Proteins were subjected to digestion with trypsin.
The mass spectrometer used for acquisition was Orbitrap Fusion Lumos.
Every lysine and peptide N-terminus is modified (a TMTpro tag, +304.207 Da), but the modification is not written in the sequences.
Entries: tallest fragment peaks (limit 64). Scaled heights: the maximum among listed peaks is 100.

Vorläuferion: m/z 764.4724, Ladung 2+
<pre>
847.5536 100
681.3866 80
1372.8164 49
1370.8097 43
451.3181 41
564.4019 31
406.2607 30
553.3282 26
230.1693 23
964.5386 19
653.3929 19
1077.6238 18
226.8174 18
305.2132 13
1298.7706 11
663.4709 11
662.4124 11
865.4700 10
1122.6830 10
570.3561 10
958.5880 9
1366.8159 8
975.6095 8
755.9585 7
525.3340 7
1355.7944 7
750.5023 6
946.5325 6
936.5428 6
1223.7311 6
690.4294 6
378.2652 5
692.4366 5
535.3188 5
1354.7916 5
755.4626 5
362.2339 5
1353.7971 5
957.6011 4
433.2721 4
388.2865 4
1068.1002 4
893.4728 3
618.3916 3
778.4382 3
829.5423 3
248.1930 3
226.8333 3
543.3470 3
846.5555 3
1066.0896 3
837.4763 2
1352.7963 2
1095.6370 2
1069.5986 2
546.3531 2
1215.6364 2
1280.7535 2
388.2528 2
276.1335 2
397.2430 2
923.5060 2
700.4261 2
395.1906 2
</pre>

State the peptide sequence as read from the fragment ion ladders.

The neutral mass is 1526.930 Da for the 2+ precursor at m/z 764.4724.

y ions in order from the C-terminus, measured from water plus a proton (19.018):
y1 451.3181: +432.3003 = K(+304.21)
y2 564.4019: +113.0838 = L/I
y3 663.4709: +99.0690 = V
y4 750.5023: +87.0314 = S
y5 847.5536: +97.0513 = P
y6 975.6095: +128.0559 = Q
y7 1122.6830: +147.0735 = F
From the final y ion to the whole peptide (MH+): 405.25 = T with the terminal +304.21

Here is the b series, read from the N-terminus and starting from a proton (1.007):
b1 406.2607: +405.2534 = T with the terminal +304.21
b2 553.3282: +147.0675 = F
b3 681.3866: +128.0584 = Q
b4 778.4382: +97.0516 = P
b5 865.4700: +87.0318 = S
b6 964.5386: +99.0686 = V
b7 1077.6238: +113.0852 = L/I
Interval from the last b ion to the full peptide (MH+ less H2O): 432.30 = K(+304.21)

The matched peptide is TFQPSVLK, calculated mass 1526.932 Da. The steps do not tell L from I, so the letters chosen there are not shown by the ladders.

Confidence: very strong
What each peak is: y1+ at 451.3181, y2+ at 564.4019, y3+ at 663.4709, y4+ at 750.5023, y5+ at 847.5536, y6+ at 975.6095, y7+ at 1122.6830, b1+ at 406.2607, b2+ at 553.3282, b3+ at 681.3866, b4+ at 778.4382, b5+ at 865.4700, b6+ at 964.5386, b7+ at 1077.6238, y5-H2O+ at 829.5423, y6-H2O+ at 957.6011, y6-NH3+ at 958.5880, b2-H2O+ at 535.3188, b6-H2O+ at 946.5325, a1+ at 378.2652, a2+ at 525.3340, a3+ at 653.3929, a5+ at 837.4763, a6+ at 936.5428, precursor-H2O++ at 755.4626, precursor-NH3++ at 755.9585, int. FQ at 276.1335, int. PSVL at 397.2430, intact tag at 305.2132